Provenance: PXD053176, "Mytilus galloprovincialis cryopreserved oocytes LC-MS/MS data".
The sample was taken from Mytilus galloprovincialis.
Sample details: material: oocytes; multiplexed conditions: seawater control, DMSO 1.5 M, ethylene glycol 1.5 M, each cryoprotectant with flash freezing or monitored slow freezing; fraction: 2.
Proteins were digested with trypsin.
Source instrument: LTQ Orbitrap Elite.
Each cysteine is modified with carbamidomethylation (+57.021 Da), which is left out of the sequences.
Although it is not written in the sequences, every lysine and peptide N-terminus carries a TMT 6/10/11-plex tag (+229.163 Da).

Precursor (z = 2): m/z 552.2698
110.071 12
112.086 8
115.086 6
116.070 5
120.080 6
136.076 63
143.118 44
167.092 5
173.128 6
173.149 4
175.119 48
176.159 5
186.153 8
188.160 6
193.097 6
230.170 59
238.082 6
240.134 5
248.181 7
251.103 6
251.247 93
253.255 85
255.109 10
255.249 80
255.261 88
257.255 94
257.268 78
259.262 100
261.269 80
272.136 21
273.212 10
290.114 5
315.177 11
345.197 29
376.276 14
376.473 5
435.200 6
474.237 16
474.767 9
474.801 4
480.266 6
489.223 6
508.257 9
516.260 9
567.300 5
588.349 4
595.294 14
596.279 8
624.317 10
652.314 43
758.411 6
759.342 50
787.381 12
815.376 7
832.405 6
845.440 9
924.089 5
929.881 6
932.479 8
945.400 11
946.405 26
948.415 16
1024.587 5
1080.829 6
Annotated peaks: y(1) = 175.12 | y(5) = 596.28 | y(6) = 759.34 | b(1) = 345.20 | b(2) = 508.26 | b(3) = 595.29 | b(4) = 652.31 | b(5) = 815.38 | y(2)-NH3 = 272.14 | y(3)-NH3 = 435.20 | a(2) = 480.27 | a(3) = 567.30 | a(4) = 624.32 | a(5) = 787.38 | imm. R-NH3 = 112.09 | imm. Y = 136.08 | whole tag = 230.17
Rank 1: DYSGYNR [0.99]
Mods: only the fixed ones; Molecular formula: C45[13C]4H71N12[15N]O16; Theoretical neutral mass: 1102.5246 Da; Mass error: +0.4 ppm; Cleavages seen: 6 of 6; Protein match: Ig-like domain-containing protein (MGAL_10B017501, A0A8B6CLI5); Residues: 73-79; Taxon: Mytilus galloprovincialis; Neutral mass: 1102.525 Da